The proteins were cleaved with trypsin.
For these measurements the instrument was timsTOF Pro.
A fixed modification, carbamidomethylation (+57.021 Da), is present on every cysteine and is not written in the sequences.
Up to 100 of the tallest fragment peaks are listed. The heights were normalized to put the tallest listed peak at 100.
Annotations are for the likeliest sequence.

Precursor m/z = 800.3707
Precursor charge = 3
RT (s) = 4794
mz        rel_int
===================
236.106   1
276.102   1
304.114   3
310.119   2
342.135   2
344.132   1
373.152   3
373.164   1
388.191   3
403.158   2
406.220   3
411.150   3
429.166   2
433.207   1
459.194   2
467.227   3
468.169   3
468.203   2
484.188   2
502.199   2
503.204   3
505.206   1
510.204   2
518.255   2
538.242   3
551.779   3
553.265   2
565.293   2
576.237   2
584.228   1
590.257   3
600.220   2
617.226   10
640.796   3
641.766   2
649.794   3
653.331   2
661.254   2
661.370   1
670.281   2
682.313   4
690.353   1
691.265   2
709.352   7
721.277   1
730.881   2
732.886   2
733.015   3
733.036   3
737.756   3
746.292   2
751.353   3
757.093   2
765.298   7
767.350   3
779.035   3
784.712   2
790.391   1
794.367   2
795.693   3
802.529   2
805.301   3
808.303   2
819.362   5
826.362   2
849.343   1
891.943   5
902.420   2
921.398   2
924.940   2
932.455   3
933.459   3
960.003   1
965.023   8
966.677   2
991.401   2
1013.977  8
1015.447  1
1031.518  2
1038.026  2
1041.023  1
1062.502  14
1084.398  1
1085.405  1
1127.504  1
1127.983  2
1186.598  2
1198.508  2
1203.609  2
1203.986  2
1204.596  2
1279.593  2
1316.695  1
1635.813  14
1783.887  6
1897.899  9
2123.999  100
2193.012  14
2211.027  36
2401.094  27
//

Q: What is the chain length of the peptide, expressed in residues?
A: Length: 22 residues.

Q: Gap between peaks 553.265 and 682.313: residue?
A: The peaks are 129.048 apart, matching glutamate (E) with residue mass 129.043.

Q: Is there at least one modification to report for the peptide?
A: Yes. Mods: deamidation on N9.

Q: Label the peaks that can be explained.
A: 553.27 is y5; 682.31 is y6 +E; 819.36 is y7 +H; 932.46 is y8 +I; 1031.52 is y9 +V; 551.78 is y10²⁺ +A; 1203.61 is y11 +T; 1316.70 is y12 +I; 1635.81 is y15 +GN[Deamidated]F; 891.94 is y16²⁺ +F; 1897.90 is y17 +D; 1013.98 is y18²⁺ +E; 2124.00 is y19 +P; 1062.50 is y19²⁺; 2211.03 is y20 +S; 276.10 is b3 +MGS; 373.15 is b4 +P; 502.20 is b5 +E; 617.23 is b6 +D; 2193.01 is y20-H2O; 484.19 is b5-H2O; 746.29 is b7-H2O; 794.37 is precursor-H2O³⁺; 429.17 is int(SPED); 433.21 is int(GN[Deamidated]FI); 933.46 is y8 iso1

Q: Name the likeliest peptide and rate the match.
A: MGSPEDFGN[Deamidated]FITAVIHEGSFDK [high, 90%]

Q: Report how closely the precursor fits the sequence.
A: Calculated m/z 800.3669 implies an error of +4.8 ppm.